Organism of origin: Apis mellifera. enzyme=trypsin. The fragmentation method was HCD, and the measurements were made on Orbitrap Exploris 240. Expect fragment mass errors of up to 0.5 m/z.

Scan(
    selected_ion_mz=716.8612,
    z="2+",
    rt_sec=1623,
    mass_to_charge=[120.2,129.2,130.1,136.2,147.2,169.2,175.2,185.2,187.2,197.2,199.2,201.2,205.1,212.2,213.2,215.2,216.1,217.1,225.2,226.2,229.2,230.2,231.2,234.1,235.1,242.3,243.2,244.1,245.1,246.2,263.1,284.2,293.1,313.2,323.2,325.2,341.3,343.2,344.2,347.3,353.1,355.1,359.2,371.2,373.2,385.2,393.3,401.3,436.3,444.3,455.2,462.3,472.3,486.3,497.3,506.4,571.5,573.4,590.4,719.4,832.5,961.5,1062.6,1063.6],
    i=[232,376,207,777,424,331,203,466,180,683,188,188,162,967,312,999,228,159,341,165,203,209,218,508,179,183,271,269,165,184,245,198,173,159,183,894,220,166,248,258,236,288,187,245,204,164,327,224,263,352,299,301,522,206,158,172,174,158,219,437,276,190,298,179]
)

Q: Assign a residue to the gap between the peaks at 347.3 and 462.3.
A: Gap: 115.0 | Match: aspartate (D) | Residue mass: 115.0

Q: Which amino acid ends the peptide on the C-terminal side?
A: Lysine [K].

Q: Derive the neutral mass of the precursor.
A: Computed: 1431.708 Da. Method: (m/z − 1.00728) × 2.

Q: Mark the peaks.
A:
y1-18: 129.2
y1: 147.2
a2: 215.2
b2-18: 225.2
y2: 234.1
b2: 243.2
a3: 343.2
y3: 347.3
b3: 371.2
y4: 462.3
b4: 472.3
a5 or y5-17: 573.4
y5: 590.4
y6: 719.4
y7: 832.5
y8: 961.5
y9: 1062.6
y9 M+1: 1063.6

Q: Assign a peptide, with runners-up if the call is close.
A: ELQTEIEQDISK
Confidence in the match: 0.99
Also possible: -

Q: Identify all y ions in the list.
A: y1, y2, y3, y4, y5, y6, y7, y8 and y9.

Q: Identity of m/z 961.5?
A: m/z 961.5 is y8: the last 8 residues (EIEQDISK), charge 1+.